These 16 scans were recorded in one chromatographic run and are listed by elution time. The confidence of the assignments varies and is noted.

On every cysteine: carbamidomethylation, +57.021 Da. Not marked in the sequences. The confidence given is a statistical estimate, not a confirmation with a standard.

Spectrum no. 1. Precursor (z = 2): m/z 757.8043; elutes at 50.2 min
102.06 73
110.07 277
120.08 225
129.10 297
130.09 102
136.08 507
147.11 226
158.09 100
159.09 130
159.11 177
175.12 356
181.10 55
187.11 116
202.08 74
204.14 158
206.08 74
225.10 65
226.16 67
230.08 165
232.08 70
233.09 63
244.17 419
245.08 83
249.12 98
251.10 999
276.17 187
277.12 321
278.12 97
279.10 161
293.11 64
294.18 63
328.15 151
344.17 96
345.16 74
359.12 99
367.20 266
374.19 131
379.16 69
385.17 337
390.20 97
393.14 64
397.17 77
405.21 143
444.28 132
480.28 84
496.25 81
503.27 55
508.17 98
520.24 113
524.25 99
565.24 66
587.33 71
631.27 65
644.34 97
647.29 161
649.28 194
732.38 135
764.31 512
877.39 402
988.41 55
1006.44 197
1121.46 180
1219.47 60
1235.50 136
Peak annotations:
- 175.12: y1 +R
- 276.17: y2 +T
- 405.21: y3 +E
- 520.24: y4 +D
- 649.28: y5 +E
- 764.31: y6 +D
- 877.39: y7 +I
- 1006.44: y8 +E
- 1121.46: y9 +D
- 1235.50: y10 +N
- 279.10: b2 +DY
- 393.14: b3 +N
- 508.17: b4 +D
- 158.09: y1-NH3
- 631.27: y5-H2O
- 988.41: y8-H2O
- 251.10: a2
- 202.08: int(ND-CO)
- 230.08: int(ND)
- 245.08: int(DE)
- 278.12: int(YN)
- 359.12: int(NDE)
- 102.06: immonium E
- 136.08: immonium Y
Match: DYNDEIDEDETR selected as M+1 (almost certain)
Modifications: none; Chemical formula: C60H88N16O30; Monoisotopic mass: 1512.5852 Da; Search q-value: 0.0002; Precursor neutral mass: 1513.594 Da (M+1 peak)

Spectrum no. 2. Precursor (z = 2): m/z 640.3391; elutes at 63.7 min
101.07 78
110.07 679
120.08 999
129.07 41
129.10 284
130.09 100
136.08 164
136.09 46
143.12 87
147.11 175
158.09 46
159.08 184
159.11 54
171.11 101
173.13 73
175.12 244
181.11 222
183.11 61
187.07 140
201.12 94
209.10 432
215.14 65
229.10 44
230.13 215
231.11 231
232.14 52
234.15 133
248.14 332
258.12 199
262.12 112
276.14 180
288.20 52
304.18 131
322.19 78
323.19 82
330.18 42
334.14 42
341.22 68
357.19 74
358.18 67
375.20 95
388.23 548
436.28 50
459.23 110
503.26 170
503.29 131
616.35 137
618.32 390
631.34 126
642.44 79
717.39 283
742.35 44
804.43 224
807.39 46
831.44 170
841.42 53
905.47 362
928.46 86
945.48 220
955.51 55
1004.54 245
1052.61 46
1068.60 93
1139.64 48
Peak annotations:
- 175.12: y1 +R
- 232.14: y2 +G
- 388.23: y4 +GV
- 503.26: y5 +N[Deamidated]
- 616.35: y6 +L
- 717.39: y7 +T
- 804.43: y8 +S
- 905.47: y9 +T
- 1004.54: y10 +V
- 276.14: b2 +QF
- 375.20: b3 +V
- 158.09: y1-NH3
- 258.12: b2-H2O
- 357.19: b3-H2O
- 358.18: b3-NH3
- 459.23: b4-NH3
- 101.07: a1
- 248.14: a2
- 631.34: parent-H2O(2+)
- 173.13: int(VT-CO)
- 183.11: int(VT-H2O)
- 201.12: int(VT)
- 215.14: int(TL)
- 120.08: immonium F
Match: QFVTSTLN[Deamidated]GVGR (almost certain)
Modifications: deamidation on N8; Chemical formula: C55H90N16O19; Monoisotopic mass: 1278.6568 Da; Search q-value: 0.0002; Precursor neutral mass: 1278.664 Da

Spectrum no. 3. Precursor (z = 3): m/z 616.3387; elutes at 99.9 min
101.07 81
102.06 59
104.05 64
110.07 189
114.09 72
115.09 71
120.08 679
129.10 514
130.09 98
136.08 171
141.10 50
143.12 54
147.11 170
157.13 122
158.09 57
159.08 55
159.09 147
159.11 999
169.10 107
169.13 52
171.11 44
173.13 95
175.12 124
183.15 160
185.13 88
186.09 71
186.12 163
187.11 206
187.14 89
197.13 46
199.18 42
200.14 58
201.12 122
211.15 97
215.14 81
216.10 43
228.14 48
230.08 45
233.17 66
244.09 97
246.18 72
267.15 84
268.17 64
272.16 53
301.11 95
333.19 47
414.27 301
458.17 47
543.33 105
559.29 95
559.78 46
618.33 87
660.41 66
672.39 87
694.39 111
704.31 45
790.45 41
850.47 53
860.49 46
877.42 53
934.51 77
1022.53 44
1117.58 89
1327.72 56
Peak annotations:
- 147.11: y1 +K
- 246.18: y2 +V
- 159.11: y3(2+) +A
- 414.27: y4 +P
- 860.49: y8
- 1117.58: y10 +PC
- 559.29: y10(2+)
- 1327.72: y12 +PL
- 187.11: b2 +SV
- 129.10: y1-H2O
- 130.09: y1-NH3
- 169.10: b2-H2O
- 268.17: int(VPA)
- 333.19: int(FGK)
- 458.17: int(PCAE)
- 704.31: int(PCAEFV)
- 102.06: immonium E
- 120.08: immonium F
Match: SVFGKPLPCAEFVPAVK selected as M+1 (almost certain)
Modifications: only the fixed ones; Chemical formula: C87H136N20O22S; Monoisotopic mass: 1844.9859 Da; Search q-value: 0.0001; Precursor neutral mass: 1845.994 Da (M+1 peak)

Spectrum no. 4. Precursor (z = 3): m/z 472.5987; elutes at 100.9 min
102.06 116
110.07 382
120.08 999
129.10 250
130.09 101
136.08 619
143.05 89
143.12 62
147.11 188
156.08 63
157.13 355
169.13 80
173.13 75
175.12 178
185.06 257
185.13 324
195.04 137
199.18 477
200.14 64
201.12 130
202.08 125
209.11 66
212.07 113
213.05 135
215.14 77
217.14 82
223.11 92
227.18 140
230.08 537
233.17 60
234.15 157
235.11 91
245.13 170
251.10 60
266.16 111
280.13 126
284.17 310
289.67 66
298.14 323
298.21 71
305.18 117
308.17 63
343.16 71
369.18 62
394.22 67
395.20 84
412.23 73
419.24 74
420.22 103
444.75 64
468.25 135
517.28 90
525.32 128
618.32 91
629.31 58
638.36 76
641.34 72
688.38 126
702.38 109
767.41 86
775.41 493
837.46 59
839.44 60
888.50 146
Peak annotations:
- 147.11: y1 +K
- 284.17: y2 +H
- 412.23: y3 +Q
- 525.32: y4 +L
- 688.38: y5 +Y
- 775.41: y6 +S
- 888.50: y7 +I
- 444.75: y7(2+)
- 230.08: b2 +DN
- 343.16: b3 +I
- 129.10: y1-H2O
- 130.09: y1-NH3
- 266.16: y2-H2O
- 394.22: y3-H2O
- 395.20: y3-NH3
- 212.07: b2-H2O
- 213.05: b2-NH3
- 202.08: a2
- 298.21: int(IAL)
- 110.07: immonium H
- 136.08: immonium Y
Match: DNIALISYLQHK selected as M+1 (almost certain)
Modifications: none; Chemical formula: C64H103N17O19; Monoisotopic mass: 1413.7616 Da; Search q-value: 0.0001; Precursor neutral mass: 1414.774 Da (M+1 peak)

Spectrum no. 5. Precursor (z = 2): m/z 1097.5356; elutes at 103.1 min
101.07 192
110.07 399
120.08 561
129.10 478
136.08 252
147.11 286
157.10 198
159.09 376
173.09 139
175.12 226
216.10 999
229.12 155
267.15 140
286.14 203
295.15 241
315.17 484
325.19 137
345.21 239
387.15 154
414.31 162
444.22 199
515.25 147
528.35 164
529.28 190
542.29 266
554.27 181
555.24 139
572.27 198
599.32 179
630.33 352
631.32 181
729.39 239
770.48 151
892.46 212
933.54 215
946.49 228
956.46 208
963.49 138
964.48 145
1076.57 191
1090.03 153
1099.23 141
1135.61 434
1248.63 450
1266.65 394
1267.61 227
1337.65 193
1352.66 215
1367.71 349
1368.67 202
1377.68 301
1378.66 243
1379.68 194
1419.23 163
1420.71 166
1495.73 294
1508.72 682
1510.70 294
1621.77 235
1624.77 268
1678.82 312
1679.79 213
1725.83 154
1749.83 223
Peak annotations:
- 147.11: y1 +K
- 529.28: y5
- 630.33: y6 +T
- 729.39: y7 +V
- 892.46: y8 +Y
- 963.49: y9 +A
- 1076.57: y10 +L
- 1248.63: y12 +GD
- 1377.68: y13 +E
- 1508.72: y14 +M
- 1678.82: y16 +GI
- 1749.83: y17 +A
- 216.10: b2 +TN
- 315.17: b3 +V
- 444.22: b4 +E
- 515.25: b5 +A
- 572.27: b6 +G
- 129.10: y1-H2O
- 267.15: y2-NH3
- 554.27: b6-H2O
- 555.24: b6-NH3
- 229.12: int(VE)
- 286.14: int(GDL)
- 110.07: immonium H
- 136.08: immonium Y
Match: TNVEAGIMEGDLAYVTTGSHK selected as M+1 (almost certain)
Modifications: none; Chemical formula: C93H149N25O34S; Monoisotopic mass: 2192.0419 Da; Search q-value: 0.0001; Precursor neutral mass: 2193.057 Da (M+1 peak)

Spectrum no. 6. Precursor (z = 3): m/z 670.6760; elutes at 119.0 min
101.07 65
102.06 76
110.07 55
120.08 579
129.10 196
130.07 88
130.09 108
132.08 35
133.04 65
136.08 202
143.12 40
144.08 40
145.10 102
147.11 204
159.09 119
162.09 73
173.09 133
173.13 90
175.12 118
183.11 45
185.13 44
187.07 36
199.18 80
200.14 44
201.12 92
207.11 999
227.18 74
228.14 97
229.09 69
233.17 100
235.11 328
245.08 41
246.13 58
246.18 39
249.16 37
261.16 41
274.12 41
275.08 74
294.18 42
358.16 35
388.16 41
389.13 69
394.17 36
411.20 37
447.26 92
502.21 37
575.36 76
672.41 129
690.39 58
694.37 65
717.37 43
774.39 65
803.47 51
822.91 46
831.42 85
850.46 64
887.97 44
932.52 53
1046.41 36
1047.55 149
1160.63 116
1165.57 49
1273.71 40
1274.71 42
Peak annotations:
- 147.11: y1 +K
- 246.18: y2 +V
- 447.26: y4 +SN
- 575.36: y5 +K
- 690.39: y6 +D
- 803.47: y7 +L
- 932.52: y8 +E
- 1047.55: y9 +D
- 1160.63: y10 +L
- 1273.71: y11 +L
- 717.37: y12(2+) +C
- 774.39: y13(2+) +N
- 831.42: y14(2+) +N
- 887.97: y15(2+) +L
- 235.11: b2 +SF
- 129.10: y1-H2O
- 130.09: y1-NH3
- 822.91: y14-NH3(2+)
- 207.11: a2
- 199.18: int(LL-CO)
- 200.14: int(LN-CO)
- 227.18: int(LL)
- 228.14: int(LN)
- 229.09: int(NN)
- 233.17: int(FL-CO)
- 245.08: int(DE)
- 246.13: int(CL-CO)
- 261.16: int(FL)
- 274.12: int(CL)
- 275.08: int(NC)
- 358.16: int(LDE)
- 388.16: int(NCL)
- 389.13: int(NNC)
- 102.06: immonium E
- 120.08: immonium F
- 133.04: immonium C(cam)
- 1274.71: y11 iso1
Match: SFLNNCLLDELDKSNVK selected as M+1 (almost certain)
Modifications: only the fixed ones; Chemical formula: C86H141N23O30S; Monoisotopic mass: 2007.9935 Da; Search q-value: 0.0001; Precursor neutral mass: 2009.006 Da (M+1 peak)

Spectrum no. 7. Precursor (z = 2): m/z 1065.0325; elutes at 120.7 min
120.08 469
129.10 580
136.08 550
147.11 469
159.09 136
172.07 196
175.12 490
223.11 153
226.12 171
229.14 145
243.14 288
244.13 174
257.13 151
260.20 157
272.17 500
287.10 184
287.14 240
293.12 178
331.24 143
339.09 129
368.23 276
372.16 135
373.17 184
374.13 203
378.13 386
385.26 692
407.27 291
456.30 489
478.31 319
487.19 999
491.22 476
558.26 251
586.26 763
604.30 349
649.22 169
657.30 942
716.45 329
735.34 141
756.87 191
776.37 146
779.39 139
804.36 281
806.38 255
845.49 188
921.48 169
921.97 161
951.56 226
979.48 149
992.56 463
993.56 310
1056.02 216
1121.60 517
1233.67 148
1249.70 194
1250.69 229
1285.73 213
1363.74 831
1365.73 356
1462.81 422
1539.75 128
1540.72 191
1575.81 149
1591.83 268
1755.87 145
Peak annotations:
- 175.12: y1 +R
- 385.26: y3 +PL
- 456.30: y4 +A
- 716.45: y6 +FL
- 845.49: y7 +E
- 992.56: y8 +F
- 1121.60: y9 +E
- 1249.70: y10 +K
- 1363.74: y11 +N
- 1462.81: y12 +V
- 921.48: y15(2+) +SYE
- 172.07: b2 +GN
- 287.10: b3 +D
- 374.13: b4 +S
- 368.23: y3-NH3
- 649.22: b6-NH3
- 1056.02: parent-NH3(2+)
- 120.08: immonium F
- 136.08: immonium Y
Match: GNDSYEVNKEFEFLAPLR selected as M+1 (almost certain)
Modifications: none; Chemical formula: C96H142N24O31; Monoisotopic mass: 2127.0273 Da; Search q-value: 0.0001; Precursor neutral mass: 2128.050 Da (M+1 peak)

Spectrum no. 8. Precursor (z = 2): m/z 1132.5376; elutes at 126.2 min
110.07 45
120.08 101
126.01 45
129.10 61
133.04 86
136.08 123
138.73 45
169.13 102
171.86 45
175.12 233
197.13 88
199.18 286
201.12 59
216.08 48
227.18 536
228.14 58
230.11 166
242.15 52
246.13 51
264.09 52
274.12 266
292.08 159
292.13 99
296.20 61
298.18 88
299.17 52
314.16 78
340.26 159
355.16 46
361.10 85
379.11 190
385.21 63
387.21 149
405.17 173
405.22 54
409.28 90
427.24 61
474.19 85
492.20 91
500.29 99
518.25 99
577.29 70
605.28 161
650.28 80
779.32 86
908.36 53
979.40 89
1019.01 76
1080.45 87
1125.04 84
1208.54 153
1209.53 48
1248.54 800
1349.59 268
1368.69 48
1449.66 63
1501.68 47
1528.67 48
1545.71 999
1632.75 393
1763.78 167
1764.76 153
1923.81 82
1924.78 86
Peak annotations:
- 175.12: y1 +R
- 650.28: y4 +CWE
- 779.32: y5 +E
- 908.36: y6 +E
- 979.40: y7 +A
- 1080.45: y8 +T
- 1248.54: y10 +PA
- 1349.59: y11 +T
- 1545.71: y13 +PV
- 1632.75: y14 +S
- 1763.78: y15 +M
- 1923.81: y16 +C
- 227.18: b2 +LL
- 340.26: b3 +I
- 500.29: b4 +C
- 199.18: a2
- 169.13: int(PV-CO)
- 197.13: int(PV)
- 201.12: int(VT)
- 246.13: int(IC-CO)
- 264.09: int(CM-CO)
- 274.12: int(IC)
- 292.08: int(CM)
- 298.18: int(PVT)
- 361.10: int(CMS-H2O)
- 379.11: int(CMS)
- 385.21: int(SPVT)
- 387.21: int(LIC)
- 405.17: int(ICM)
- 492.20: int(ICMS)
- 133.04: immonium C(cam)
Match: LLICMSPVTPATAEECWER selected as M+1 (almost certain)
Modifications: only the fixed ones; Chemical formula: C97H155N25O31S3; Monoisotopic mass: 2262.0483 Da; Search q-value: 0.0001; Precursor neutral mass: 2263.061 Da (M+1 peak)

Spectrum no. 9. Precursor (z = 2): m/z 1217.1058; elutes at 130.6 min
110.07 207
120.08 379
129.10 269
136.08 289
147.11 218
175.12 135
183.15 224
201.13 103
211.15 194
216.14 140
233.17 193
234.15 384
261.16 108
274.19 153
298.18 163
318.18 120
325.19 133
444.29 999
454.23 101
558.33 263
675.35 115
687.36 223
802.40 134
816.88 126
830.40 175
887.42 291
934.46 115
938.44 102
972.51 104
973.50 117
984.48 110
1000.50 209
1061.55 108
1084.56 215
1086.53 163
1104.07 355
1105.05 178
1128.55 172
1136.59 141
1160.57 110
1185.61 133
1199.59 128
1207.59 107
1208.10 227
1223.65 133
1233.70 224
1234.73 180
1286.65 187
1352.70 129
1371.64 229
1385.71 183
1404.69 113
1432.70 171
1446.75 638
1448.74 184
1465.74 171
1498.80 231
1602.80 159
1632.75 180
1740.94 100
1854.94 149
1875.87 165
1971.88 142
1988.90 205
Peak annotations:
- 147.11: y1 +K
- 234.15: y2 +S
- 444.29: y4 +PL
- 558.33: y5 +N
- 687.36: y6 +E
- 1061.55: y9 +FNI
- 1432.70: y12 +QQD
- 1602.80: y14 +GI
- 984.48: y17(2+) +NNH
- 1086.53: y19(2+) +GF
- 261.16: b2 +IF
- 318.18: b3 +G
- 830.40: b7
- 887.42: b8 +G
- 1000.50: b9 +I
- 1128.55: b10 +Q
- 1371.64: b12 +QD
- 1632.75: b14 +FN
- 816.88: b14(2+)
- 1988.90: b17 +IEN
- 129.10: y1-H2O
- 216.14: y2-H2O
- 1286.65: y11-H2O
- 1971.88: b17-NH3
- 233.17: a2
- 802.40: a7
- 1207.59: parent-H2O(2+)
- 1208.10: parent-NH3(2+)
- 183.15: int(PL-CO)
- 201.13: int(LS)
- 211.15: int(PL)
- 298.18: int(PLS)
- 454.23: int(IENP)
- 110.07: immonium H
- 120.08: immonium F
Match: IFGFNNHGIQQDFNIENPLSK selected as M+1 (almost certain)
Modifications: none; Chemical formula: C110H162N30O33; Monoisotopic mass: 2431.1921 Da; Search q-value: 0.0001; Precursor neutral mass: 2432.197 Da (M+1 peak)

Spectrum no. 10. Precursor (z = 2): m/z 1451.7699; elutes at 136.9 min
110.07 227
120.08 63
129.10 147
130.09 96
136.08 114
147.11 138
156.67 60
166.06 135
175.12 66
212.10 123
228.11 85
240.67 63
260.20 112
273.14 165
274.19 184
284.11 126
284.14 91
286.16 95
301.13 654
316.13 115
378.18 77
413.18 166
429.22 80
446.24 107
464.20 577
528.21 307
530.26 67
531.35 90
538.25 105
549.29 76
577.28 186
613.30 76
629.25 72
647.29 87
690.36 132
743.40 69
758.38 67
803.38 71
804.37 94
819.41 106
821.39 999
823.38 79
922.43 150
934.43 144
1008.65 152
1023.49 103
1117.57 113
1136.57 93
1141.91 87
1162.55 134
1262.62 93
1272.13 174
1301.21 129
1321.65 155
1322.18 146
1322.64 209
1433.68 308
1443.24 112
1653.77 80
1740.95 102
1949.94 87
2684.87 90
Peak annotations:
- 147.11: y1 +K
- 260.20: y2 +I
- 531.35: y5 +TAV
- 1008.65: y10
- 1301.21: y23(2+)
- 301.13: b2 +YH
- 464.20: b3 +Y
- 577.28: b4 +L
- 690.36: b5 +L
- 819.41: b6 +E
- 934.43: b7 +D
- 1162.55: b9 +LD
- 1272.13: b22(2+)
- 1321.65: b23(2+) +V
- 129.10: y1-H2O
- 130.09: y1-NH3
- 273.14: a2
- 110.07: immonium H
- 136.08: immonium Y
Match: YHYLLEDLDEQ[Deamidated]GRPYPPGLITAVIK selected as M+1 (more likely than not) / YHYLLEDLDEQGRPYPPGLITAVIK selected as M+2 (less likely)
Precursor neutral mass: 2901.525 Da (M+1 peak)

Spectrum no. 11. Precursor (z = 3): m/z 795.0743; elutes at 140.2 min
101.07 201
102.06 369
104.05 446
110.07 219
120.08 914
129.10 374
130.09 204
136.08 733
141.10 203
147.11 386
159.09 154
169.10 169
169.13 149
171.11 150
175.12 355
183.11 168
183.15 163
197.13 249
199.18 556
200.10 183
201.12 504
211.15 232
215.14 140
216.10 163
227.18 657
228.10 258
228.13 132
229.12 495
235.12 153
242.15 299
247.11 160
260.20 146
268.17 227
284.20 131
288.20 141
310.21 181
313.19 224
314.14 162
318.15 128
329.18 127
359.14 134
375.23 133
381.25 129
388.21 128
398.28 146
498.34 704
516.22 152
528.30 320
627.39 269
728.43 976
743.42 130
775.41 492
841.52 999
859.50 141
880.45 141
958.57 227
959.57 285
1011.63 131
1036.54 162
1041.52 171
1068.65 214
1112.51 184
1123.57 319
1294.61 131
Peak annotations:
- 147.11: y1 +K
- 528.30: y4 +PHF
- 1112.51: y8
- 129.10: y1-H2O
- 130.09: y1-NH3
- 1041.52: b10-NH3
- 102.06: immonium E
- 110.07: immonium H
- 120.08: immonium F
- 136.08: immonium Y
Match: KLESAEGLETLVEEYYPHFK selected as M+1 (about even) / LNNWNNTNKKANRPSPLCNK (less likely)
Precursor neutral mass: 2382.201 Da (M+1 peak)

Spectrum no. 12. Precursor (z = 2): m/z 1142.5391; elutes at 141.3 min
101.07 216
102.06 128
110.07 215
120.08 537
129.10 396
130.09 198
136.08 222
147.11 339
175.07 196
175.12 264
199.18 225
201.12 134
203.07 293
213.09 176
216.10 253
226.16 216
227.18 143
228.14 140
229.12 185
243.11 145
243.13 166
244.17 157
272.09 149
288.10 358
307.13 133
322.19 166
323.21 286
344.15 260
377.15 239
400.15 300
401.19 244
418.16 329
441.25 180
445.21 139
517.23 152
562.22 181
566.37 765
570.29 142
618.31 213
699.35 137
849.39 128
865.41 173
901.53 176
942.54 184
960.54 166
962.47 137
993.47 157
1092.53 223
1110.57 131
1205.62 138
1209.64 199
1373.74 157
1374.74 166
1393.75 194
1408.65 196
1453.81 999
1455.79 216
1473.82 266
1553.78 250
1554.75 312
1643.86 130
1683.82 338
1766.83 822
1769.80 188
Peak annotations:
- 175.12: y1 +R
- 322.19: y2 +F
- 865.41: y7
- 993.47: y8 +Q
- 1205.62: y10 +IV
- 1554.75: y13 +FSD
- 1766.83: y15 +PD
- 203.07: b2 +DS
- 418.16: b4 +SQ
- 517.23: b5 +V
- 272.09: b3-H2O
- 400.15: b4-H2O
- 175.07: a2
- 562.22: int(PDFSD)
- 101.07: immonium Q
- 102.06: immonium E
- 120.08: immonium F
Match: DSSQVPDFSDIVQGEDLEFR selected as M+1 (highly likely)
Modifications: none; Chemical formula: C98H147N25O38; Monoisotopic mass: 2282.0339 Da; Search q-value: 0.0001; Precursor neutral mass: 2283.064 Da (M+1 peak)

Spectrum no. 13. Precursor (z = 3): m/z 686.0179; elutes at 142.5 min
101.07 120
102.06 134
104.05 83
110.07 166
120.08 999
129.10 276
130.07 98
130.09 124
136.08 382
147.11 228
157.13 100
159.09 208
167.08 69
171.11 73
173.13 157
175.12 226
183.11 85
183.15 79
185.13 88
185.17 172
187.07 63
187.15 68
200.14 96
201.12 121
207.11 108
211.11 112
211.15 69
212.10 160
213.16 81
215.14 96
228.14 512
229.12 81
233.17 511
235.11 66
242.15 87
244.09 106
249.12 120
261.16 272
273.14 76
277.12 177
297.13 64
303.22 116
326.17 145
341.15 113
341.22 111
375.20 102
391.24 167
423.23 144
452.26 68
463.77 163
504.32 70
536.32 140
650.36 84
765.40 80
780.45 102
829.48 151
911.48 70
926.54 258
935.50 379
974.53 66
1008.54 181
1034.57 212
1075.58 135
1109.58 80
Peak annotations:
- 147.11: y1 +K
- 391.24: y3 +PF
- 504.32: y4 +L
- 829.48: y7 +PLD
- 926.54: y8 +P
- 463.77: y8(2+)
- 261.16: b2 +FI
- 375.20: b3 +N
- 129.10: y1-H2O
- 130.09: y1-NH3
- 233.17: a2
- 326.17: int(PLD)
- 341.15: int(PNE)
- 423.23: int(PPLD)
- 102.06: immonium E
- 120.08: immonium F
- 159.09: immonium W
Match: FINWNNPNEPPLDLPFK selected as M+1 (about even) / FINWN[Deamidated]NPNEPPLDLPFK (less likely) / FINWNNPN[Deamidated]EPPLDLPFK (less likely) / FINWNN[Deamidated]PNEPPLDLPFK (less likely)
Precursor neutral mass: 2055.032 Da (M+1 peak)

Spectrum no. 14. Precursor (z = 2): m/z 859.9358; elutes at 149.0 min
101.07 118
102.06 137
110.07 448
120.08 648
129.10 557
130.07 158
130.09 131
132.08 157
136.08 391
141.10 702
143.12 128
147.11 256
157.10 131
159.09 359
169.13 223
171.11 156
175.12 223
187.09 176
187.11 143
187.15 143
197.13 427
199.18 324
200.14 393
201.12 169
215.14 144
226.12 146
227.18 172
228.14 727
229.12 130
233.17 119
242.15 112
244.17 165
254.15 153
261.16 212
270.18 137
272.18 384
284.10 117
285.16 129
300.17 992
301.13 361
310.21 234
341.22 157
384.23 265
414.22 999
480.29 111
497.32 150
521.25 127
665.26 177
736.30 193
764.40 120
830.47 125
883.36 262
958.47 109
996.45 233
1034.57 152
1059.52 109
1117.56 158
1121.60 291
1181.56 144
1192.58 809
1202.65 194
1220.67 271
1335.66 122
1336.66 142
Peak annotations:
- 147.11: y1 +K
- 261.16: y2 +N
- 665.26: y5 +CEN[Deamidated]
- 736.30: y6 +A
- 883.36: y7 +F
- 996.45: y8 +I
- 1192.58: y10 +PV
- 300.17: b2 +LW
- 414.22: b3 +N
- 129.10: y1-H2O
- 130.09: y1-NH3
- 272.18: a2
- 310.21: int(LPV)
- 102.06: immonium E
- 120.08: immonium F
- 159.09: immonium W
Match: LWNLPVIFACEN[Deamidated]NK (highly likely) / LWNLPVIFACENN[Deamidated]K (less likely)
Modifications: deamidation on N12; Chemical formula: C79H119N19O22S; Monoisotopic mass: 1717.8498 Da; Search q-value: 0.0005; Precursor neutral mass: 1717.857 Da

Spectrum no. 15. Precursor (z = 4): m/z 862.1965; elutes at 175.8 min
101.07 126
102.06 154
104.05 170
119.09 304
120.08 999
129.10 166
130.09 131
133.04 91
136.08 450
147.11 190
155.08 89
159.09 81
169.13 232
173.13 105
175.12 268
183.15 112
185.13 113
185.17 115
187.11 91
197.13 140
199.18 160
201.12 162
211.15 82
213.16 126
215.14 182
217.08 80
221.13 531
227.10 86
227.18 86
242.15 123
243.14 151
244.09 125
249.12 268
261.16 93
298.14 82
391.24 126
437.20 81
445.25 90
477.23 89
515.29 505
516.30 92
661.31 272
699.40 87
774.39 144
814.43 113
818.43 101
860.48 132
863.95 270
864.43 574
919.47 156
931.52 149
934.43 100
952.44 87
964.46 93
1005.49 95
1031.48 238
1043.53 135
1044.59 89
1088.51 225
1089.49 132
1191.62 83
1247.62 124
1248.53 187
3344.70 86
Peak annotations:
- 147.11: y1 +K
- 515.29: y5
- 699.40: y7 +AI
- 814.43: y8 +D
- 1043.53: y10 +TQ
- 1247.62: y12 +GF
- 249.12: b2 +TF
- 445.25: b4 +PV
- 129.10: y1-H2O
- 130.09: y1-NH3
- 201.12: y2-NH3
- 221.13: a2
- 242.15: int(IAG)
- 298.14: int(PEA)
- 101.07: immonium Q
- 102.06: immonium E
- 120.08: immonium F
Match: TFPVPLEEGVSDSLATEIAGALGFTQDAIPEAAK selected as M+1 (about even)
Precursor neutral mass: 3444.757 Da (M+1 peak)

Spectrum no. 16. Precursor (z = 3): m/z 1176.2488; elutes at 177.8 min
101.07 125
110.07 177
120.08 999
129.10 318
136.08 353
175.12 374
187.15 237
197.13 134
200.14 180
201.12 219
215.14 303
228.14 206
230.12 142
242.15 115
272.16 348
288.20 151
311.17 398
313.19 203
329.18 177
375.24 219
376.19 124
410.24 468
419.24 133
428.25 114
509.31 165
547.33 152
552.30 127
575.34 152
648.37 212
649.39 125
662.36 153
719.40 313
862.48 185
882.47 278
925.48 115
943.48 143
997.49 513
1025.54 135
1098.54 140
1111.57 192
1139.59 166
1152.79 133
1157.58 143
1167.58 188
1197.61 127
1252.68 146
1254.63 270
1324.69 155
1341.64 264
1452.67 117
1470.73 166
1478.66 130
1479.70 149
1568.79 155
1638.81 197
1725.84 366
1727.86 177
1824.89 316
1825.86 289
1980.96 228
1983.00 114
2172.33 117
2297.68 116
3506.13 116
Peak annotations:
- 175.12: y1 +R
- 288.20: y2 +I
- 375.24: y3 +S
- 547.33: y5 +AT
- 648.37: y6 +T
- 719.40: y7 +A
- 882.47: y8 +Y
- 997.49: y9 +D
- 1197.61: y11 +SL
- 1254.63: y12 +G
- 1341.64: y13 +S
- 1470.73: y14 +E
- 228.14: b2 +NL
- 329.18: b3 +T
- 428.25: b4 +V
- 943.48: b8
- 1452.67: y14-H2O
- 311.17: b3-H2O
- 410.24: b4-H2O
- 925.48: b8-H2O
- 1167.58: b10-NH3
- 200.14: a2
- 187.15: int(LT-CO)
- 197.13: int(LT-H2O)
- 201.12: int(TV)
- 215.14: int(LT)
- 242.15: int(LQ)
- 101.07: immonium Q
- 120.08: immonium F
- 136.08: immonium Y
Match: NLTVWTEVLQDSFLDFFESGSLDYATATSIR selected as M+1 (almost certain)
Modifications: none; Chemical formula: C160H237N37O53; Monoisotopic mass: 3524.6987 Da; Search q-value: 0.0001; Precursor neutral mass: 3525.725 Da (M+1 peak)

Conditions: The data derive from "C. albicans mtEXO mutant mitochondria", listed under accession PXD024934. This sample is of Candida albicans origin. Conditions of this sample: material: isolated mitochondria; extract: FASP trypsin digest. Digestion was done with trypsin. Acquisition: HCD on LTQ Orbitrap Elite.